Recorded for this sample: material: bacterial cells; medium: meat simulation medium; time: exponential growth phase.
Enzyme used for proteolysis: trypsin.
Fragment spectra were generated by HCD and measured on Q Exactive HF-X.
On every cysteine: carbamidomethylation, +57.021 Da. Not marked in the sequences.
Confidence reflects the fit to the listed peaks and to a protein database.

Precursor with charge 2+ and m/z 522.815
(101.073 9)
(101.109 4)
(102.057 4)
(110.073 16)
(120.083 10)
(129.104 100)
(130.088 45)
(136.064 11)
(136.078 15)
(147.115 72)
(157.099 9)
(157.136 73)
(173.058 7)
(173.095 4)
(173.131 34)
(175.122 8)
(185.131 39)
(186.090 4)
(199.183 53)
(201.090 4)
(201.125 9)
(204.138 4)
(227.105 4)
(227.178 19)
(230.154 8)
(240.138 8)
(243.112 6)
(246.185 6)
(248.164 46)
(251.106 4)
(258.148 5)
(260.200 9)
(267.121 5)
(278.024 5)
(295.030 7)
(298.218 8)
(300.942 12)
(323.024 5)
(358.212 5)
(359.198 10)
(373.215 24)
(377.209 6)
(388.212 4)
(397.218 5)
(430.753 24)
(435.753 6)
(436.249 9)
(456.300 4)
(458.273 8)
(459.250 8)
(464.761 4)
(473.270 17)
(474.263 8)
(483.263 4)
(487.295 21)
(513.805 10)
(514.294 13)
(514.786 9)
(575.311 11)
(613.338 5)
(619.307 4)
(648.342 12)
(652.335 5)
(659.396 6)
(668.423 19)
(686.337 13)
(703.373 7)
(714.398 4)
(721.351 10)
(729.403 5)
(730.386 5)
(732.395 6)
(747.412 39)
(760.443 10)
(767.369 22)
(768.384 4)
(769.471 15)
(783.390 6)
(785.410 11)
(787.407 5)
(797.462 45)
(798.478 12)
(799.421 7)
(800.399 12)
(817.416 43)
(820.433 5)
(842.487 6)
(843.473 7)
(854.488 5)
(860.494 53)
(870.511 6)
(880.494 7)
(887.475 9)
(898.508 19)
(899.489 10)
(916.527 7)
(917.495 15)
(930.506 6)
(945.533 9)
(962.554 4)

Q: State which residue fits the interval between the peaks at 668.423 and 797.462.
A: Spacing 129.039 -> glutamate (E), residue mass 129.043.

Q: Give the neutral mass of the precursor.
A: Applying (m/z − 1.00728) × 2 yields 1043.615 Da.

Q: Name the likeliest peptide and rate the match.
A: ALIVRDETK, 99%

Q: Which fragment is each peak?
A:
| m/z | ion |
|---|---|
| 101.109 | immonium K |
| 102.057 | immonium E |
| 129.104 | y1-H2O |
| 130.088 | y1-NH3 |
| 147.115 | y1 |
| 157.136 | a2 |
| 185.131 | b2 |
| 230.154 | y2-H2O |
| 248.164 | y2 |
| 298.218 | b3 |
| 359.198 | y3-H2O |
| 377.209 | y3 |
| 430.753 | y7 2+ |
| 487.295 | y8 2+ |
| 513.805 | prec-H2O 2+ |
| 648.342 | y5 |
| 668.423 | b6 |
| 729.403 | y6-H2O |
| 730.386 | y6-NH3 |
| 747.412 | y6 |
| 769.471 | a7 |
| 797.462 | b7 |
| 842.487 | y7-H2O |
| 843.473 | y7-NH3 |
| 860.494 | y7 |
| 880.494 | b8-H2O |
| 898.508 | b8 |
Likely also present: LLNQTTPEK, 2+, precursor 522.30. Ions: b2 227.178, y3 373.215, y4 474.263, y5 575.311, y6 703.373, y7 817.416, y8 930.506